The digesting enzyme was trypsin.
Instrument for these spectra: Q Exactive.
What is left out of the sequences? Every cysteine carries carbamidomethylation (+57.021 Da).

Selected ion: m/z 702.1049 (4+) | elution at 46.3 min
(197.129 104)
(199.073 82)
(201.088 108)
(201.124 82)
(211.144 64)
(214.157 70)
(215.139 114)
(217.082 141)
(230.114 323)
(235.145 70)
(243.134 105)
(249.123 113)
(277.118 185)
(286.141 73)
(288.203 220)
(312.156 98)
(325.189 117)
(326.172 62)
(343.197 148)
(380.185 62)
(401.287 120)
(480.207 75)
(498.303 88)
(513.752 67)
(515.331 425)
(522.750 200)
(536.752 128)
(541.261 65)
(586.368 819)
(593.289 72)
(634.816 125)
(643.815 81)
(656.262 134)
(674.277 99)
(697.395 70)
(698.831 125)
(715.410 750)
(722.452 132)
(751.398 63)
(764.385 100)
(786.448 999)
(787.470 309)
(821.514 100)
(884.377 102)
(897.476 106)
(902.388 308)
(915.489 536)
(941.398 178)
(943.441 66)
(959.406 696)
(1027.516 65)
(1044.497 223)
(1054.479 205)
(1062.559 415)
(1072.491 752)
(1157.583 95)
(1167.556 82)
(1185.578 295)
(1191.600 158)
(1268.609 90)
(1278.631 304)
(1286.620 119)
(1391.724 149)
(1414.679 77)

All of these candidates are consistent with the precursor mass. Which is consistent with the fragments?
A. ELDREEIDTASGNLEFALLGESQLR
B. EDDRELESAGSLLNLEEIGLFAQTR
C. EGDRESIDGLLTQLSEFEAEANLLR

C - EGDRESIDGLLTQLSEFEAEANLLR. Ion matches (b and y): 2 for A, 0 for B and 23 for C.

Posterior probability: 99%
Annotated peaks: y2 288.20, y3 401.29, y4 515.33, y5 586.37, y6 715.41, y7 786.45, y8 915.49, y9 1062.56, y10 1191.60, y11 1278.63, y12 1391.72, b6 674.28, b8 902.39, b9 959.41, b9(2+) 480.21, b10 1072.49, b10(2+) 536.75, b11 1185.58, b11(2+) 593.29, b12 1286.62, b12(2+) 643.82, b13 1414.68, b14(2+) 764.39, y4-NH3 498.30, y6-H2O 697.40, y8-H2O 897.48, b6-H2O 656.26, b8-H2O 884.38, b9-H2O 941.40, b10-H2O 1054.48, b11-H2O 1167.56, b12-H2O 1268.61, b12-H2O(2+) 634.82, a10 1044.50, a11 1157.58, int. LT-H2O 197.13, int. ES-H2O 199.07, int. EA 201.09, int. SI 201.12, int. LT 215.14, int. ES 217.08, int. TQ 230.11, int. EF-CO 249.12, int. EF 277.12, int. IDG 286.14, int. LTQ-H2O 325.19, int. LTQ 343.20